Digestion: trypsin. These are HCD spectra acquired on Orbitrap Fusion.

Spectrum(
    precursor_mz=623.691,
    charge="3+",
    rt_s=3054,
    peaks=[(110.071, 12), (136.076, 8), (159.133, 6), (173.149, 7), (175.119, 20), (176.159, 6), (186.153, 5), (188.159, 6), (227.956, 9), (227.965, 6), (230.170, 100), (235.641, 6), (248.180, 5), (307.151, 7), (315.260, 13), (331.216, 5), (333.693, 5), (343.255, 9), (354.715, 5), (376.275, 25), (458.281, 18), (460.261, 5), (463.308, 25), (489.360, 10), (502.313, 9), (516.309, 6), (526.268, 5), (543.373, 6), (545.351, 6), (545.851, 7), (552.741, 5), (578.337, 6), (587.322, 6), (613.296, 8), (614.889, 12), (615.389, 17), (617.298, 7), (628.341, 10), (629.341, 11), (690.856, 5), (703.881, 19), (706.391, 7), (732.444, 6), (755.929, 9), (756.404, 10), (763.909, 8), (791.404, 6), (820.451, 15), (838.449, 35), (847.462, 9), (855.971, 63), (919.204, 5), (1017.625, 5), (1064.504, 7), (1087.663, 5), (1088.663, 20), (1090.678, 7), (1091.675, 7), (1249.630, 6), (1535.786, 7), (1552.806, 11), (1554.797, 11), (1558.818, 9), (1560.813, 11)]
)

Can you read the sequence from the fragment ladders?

Precursor: m/z 623.691; charge: 3+; neutral mass: 1868.051 Da.

y series | from C-terminus | start H2O + H+ (19.018):
y1 376.275: +357.257 = K(+229.16)
y2 463.308: +87.033 = S
y3 578.337: +115.029 = D
y5 838.449: +260.112 = tentatively L/I + M(+15.99), or P + Y, order unknown
MH+ minus the last y ion: 1030.61 = residues left unassigned

Series: b; read from: N-terminus; start: a proton (1.007):
b1 343.255: +342.248 = L/I with the terminal +229.16
b2 458.281: +115.026 = D
b3 587.322: +129.041 = a mass that would fit E

From b 587.322, y 838.449 and the neutral mass: 444.29 = tentatively K(+229.16) + S, order unknown

What the steps support is (tmt)-LD[129.041 Da][444.29 Da][260.112 Da]DSK(tmt); they leave the rest open. Any L could be I.

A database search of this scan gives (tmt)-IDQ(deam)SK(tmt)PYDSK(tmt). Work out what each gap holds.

Gap 129.041 -> Q(deam) (129.043)
Gap 444.29 -> SK(tmt) (444.290)
Gap 260.112 -> PY (260.116)
Peptide mass: 1868.050 Da (calculated).

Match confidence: high
Explained peaks: 230.170 = cleaved tag; 838.449 = y5; 463.308 = y2; 376.275 = y1; 703.881 = b8²⁺; 458.281 = b2; 315.260 = a1; 343.255 = b1; 136.076 = imm Y; 763.909 = y9²⁺; 706.391 = y8²⁺; 587.322 = b3; 516.309 = b5²⁺; 578.337 = y3